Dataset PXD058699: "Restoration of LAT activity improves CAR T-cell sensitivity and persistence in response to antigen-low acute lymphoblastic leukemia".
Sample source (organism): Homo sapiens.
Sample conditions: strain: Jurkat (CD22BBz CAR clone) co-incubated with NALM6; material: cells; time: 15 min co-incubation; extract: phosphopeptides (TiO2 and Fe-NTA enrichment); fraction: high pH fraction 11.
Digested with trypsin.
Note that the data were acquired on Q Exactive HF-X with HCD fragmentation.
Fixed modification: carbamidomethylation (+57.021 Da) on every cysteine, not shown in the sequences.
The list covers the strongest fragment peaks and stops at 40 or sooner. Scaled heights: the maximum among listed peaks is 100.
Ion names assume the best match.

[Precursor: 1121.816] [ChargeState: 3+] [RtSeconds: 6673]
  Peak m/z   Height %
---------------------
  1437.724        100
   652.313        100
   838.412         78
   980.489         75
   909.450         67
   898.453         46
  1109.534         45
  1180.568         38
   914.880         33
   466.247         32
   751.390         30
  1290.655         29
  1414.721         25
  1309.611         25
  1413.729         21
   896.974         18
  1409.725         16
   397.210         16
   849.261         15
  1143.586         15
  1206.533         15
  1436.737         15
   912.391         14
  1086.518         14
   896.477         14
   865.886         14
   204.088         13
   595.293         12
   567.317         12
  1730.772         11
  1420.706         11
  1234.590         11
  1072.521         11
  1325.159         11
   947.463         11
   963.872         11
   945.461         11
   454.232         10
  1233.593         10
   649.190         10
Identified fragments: internal PVQE (454.232) | y6+ (466.247) | internal PVQEI (567.317) | y7+ (595.293) | y8+ (652.313) | y10+ (838.412) | y11+ (909.450) | y20-H3PO4++ (914.880) | y20++ (963.872) | y12+ (980.489) | y13+ (1109.534) | b10+ (1143.586) | y14+ (1180.568) | b11+ (1290.655) | y15+ (1309.611) | a12+ (1409.725) | b12-NH3+ (1420.706) | b12+ (1437.724)
Best candidate: K[Label:2H(4)]VPVQEIDDDFFPS[Phospho]S[Phospho]GEEAEAASVGEGGGGGR[Label:13C(6)] [0.90]
Mods: a SILAC label on K1, phosphorylation on S14, phosphorylation on S15 and a heavy SILAC label on R32
Formula: C129[13C]6H203[2H]4N37O59P2
Theoretical neutral mass: 3362.4262 Da
Intensity explained: 67%
Protein match: DNA excision repair protein ERCC-6 (ERCC6, Q03468)
Neutral mass: 3362.426 Da
Residues the ladder does not order: K1-D10, P13-E17, S23-V24, G27-R32